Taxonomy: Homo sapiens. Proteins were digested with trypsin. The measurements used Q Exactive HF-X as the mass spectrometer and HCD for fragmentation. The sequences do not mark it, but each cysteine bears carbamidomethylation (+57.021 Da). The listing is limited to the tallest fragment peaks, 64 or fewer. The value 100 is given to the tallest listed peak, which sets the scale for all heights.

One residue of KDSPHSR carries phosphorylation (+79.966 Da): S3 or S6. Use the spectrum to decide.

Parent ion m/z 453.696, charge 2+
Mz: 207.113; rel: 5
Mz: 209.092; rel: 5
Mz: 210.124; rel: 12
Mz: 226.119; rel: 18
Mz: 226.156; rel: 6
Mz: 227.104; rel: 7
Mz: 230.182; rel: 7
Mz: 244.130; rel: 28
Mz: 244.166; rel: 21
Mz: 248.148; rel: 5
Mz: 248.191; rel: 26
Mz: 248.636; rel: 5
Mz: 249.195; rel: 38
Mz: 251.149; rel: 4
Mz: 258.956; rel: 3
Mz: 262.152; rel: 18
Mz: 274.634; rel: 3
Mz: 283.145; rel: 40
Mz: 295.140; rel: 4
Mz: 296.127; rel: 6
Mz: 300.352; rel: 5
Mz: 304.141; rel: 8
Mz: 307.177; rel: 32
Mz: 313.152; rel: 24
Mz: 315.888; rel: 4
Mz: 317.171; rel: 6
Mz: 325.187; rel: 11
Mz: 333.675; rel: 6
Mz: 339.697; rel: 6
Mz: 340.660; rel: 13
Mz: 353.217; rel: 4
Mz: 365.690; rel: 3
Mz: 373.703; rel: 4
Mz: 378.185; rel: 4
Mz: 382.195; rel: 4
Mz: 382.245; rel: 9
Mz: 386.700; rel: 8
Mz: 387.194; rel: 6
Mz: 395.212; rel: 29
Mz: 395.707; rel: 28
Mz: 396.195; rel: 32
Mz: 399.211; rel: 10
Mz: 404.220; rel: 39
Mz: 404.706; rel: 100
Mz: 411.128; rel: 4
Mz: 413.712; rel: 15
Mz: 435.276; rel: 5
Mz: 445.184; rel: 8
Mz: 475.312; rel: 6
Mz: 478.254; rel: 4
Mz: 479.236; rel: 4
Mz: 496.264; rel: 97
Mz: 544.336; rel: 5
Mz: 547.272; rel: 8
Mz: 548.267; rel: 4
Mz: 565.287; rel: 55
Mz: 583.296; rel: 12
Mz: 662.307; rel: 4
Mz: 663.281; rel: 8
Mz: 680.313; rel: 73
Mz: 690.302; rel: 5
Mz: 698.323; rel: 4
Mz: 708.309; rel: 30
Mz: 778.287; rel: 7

Compatible with y2 at 262.152, y3 at 399.211 and y4 at 496.264: S3. Not compatible: S6. The residue carrying it is S3: KDS[+79.9663]PHSR.

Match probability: 99%
Labelled peaks: 226.119 b2-H2O, 227.104 b2-NH3, 244.130 b2, 248.636 y4 2+, 262.152 y2, 283.145 y5-H3PO4 2+, 313.152 b3-H3PO4, 340.660 y6-H3PO4 2+, 399.211 y3, 404.706 precursor-H3PO4 2+, 411.128 b3, 445.184 precursor-NH3 2+, 478.254 y4-H2O, 479.236 y4-NH3, 496.264 y4, 565.287 y5-H3PO4, 680.313 y6-H3PO4, 778.287 y6